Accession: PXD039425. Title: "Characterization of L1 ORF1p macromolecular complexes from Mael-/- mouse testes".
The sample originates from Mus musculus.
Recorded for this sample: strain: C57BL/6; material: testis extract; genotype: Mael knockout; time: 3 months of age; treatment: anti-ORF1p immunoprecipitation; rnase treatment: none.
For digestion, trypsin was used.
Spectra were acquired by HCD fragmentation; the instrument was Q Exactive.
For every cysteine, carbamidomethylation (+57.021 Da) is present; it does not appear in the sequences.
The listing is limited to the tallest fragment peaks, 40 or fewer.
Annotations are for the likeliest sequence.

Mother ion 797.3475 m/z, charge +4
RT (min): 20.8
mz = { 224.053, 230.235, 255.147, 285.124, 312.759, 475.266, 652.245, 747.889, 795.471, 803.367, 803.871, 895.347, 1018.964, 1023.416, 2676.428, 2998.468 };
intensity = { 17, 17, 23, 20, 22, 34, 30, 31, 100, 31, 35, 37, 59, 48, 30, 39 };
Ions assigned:
y2-NH3+ 255.15
y8++ 475.27
y14++ 803.37
y14++ 13C 803.87
b8+ 895.35
b9+ 1023.42
Assignment: KECSESSSQQSSQQSSHDDDSSRFLSPR 0.60